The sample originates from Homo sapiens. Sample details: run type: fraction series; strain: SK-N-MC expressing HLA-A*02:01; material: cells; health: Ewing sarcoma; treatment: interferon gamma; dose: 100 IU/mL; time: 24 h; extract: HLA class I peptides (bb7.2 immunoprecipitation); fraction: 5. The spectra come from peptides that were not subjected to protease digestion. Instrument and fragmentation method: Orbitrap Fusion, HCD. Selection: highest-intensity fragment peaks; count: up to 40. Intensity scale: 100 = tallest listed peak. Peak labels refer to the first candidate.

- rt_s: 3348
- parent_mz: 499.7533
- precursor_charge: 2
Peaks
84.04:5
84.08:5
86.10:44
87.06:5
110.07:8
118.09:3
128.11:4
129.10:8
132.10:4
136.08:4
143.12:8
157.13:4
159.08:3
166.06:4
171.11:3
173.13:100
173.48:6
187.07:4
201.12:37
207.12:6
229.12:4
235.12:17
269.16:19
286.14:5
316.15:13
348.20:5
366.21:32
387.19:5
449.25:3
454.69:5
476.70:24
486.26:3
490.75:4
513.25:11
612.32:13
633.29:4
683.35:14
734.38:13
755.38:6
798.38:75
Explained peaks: y1 +L = 132.10, y2 +H = 269.16, y3 +P = 366.21, y4 +M[Oxidation] = 513.25, y5 +V = 612.32, y6 +A = 683.35, y7 +D = 798.38, b2 +SL = 201.12, b3 +D = 316.15, b4 +A = 387.19, b5 +V = 486.26, b6 +M[Oxidation] = 633.29, y3-18 = 348.20, y4-64 = 449.25, y7-64 = 734.38, a2 = 173.13, parent-18(2+) = 490.75, AV-28 internal = 143.12, DA-28 internal = 159.08, AV internal = 171.11, DA internal = 187.07, PH-28 internal = 207.12, LD internal = 229.12, PH internal = 235.12, DAV internal = 286.14, L/I immonium = 86.10, H immonium = 110.07
Assignment: SLDAVM[Oxidation]PHL, probability 99%
PTMs: oxidation on M6; Molecular formula: C43H71N11O14S; Bond coverage: 7 of 8; From protein: E3 ubiquitin-protein ligase SIAH1 (SIAH1, Q8IUQ4); Residues: 140-148; Order not shown by the fragments: S1-L2